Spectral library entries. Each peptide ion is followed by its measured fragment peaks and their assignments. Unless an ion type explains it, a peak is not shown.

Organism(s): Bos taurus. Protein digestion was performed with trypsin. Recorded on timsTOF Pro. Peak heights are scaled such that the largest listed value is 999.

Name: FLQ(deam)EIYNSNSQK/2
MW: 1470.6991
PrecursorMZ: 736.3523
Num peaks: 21
233.1679 140 a(2)
261.1597 147 b(2)
362.2044 158 y(3)
372.1779 61 internal LQ(deam)E
390.2044 125 b(3)
476.2493 112 y(4)
519.2480 437 b(4)
563.2784 104 y(5)
597.2744 131 y(10)-18^2
597.7744 260 y(10)-17^2
606.2845 211 y(10)^2
614.3166 61 b(5)-18
632.3234 71 b(5)
677.3239 469 y(6)
727.3535 71 precursor-18^2
727.8497 312 precursor-17^2
795.3956 61 b(6)
840.3856 999 y(7)
953.4625 247 y(8)
1082.5133 161 y(9)
1211.5536 256 y(10)
Probability correct: 99%

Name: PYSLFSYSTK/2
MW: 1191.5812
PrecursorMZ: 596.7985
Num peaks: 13
233.1304 231 a(2)
261.1243 149 b(2)
335.1918 57 y(3)
348.1576 187 b(3)
461.2462 65 b(4)
498.2520 91 y(4)
585.2903 216 y(5)
587.7920 266 precursor-18^2
608.3060 43 b(5)
732.3543 342 y(6)
845.4387 164 y(7)
932.4709 999 y(8)
1095.5267 202 y(9)
Probability correct: 99%

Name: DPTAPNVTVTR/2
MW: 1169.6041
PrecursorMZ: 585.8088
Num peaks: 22
276.1673 14 y(2)
296.1275 99 b(3)-18
314.1378 102 b(3)
357.1747 24 a(4)
367.1597 133 b(4)-18
375.2332 30 y(3)
385.1748 157 b(4)
385.2151 61 y(7)-17^2
393.7286 130 y(7)^2
429.2429 22 y(8)^2
470.7616 40 y(9)-18^2
476.2840 85 y(4)
528.2975 76 y(10)^2
575.3557 30 y(5)
576.7939 82 precursor-18^2
577.2928 128 precursor-17^2
596.2617 16 b(6)
689.3954 38 y(6)
695.3350 17 b(7)
786.4468 999 y(7)
857.4824 166 y(8)
958.5308 84 y(9)
Probability correct: 99%